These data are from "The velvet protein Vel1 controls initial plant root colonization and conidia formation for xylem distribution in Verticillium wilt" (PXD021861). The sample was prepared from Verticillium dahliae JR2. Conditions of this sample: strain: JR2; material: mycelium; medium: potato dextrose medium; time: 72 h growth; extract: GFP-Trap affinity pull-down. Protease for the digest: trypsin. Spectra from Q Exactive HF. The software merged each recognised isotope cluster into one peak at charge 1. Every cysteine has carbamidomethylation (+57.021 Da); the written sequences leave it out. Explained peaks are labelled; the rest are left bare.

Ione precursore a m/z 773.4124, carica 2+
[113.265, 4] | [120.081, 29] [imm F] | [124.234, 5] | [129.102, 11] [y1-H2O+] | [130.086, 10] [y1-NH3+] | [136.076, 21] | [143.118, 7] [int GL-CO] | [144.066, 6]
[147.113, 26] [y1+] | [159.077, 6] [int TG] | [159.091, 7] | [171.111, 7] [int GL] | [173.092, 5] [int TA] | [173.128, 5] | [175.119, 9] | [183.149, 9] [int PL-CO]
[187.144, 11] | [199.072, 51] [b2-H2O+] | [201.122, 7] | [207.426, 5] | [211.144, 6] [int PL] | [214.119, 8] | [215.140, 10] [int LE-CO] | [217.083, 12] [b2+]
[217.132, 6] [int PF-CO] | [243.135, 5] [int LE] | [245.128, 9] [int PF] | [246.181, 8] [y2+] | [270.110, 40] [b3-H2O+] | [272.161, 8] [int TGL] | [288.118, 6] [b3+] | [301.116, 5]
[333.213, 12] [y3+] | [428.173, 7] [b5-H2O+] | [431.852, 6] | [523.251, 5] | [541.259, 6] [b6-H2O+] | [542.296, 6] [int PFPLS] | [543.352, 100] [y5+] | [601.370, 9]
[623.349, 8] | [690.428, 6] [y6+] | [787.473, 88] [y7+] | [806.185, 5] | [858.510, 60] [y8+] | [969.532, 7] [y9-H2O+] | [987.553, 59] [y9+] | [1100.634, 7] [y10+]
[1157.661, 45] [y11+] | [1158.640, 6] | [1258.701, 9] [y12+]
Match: DTATGLEAPFPLSVK (0.99)
Monoisotopic mass: 1544.8086 Da | Mass error: +1.0 ppm | Explained intensity: 84% | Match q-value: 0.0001 | Organism: Verticillium dahliae | Precursor neutral mass: 1544.810 Da | Order taken from the database: D1-T2, P11-L12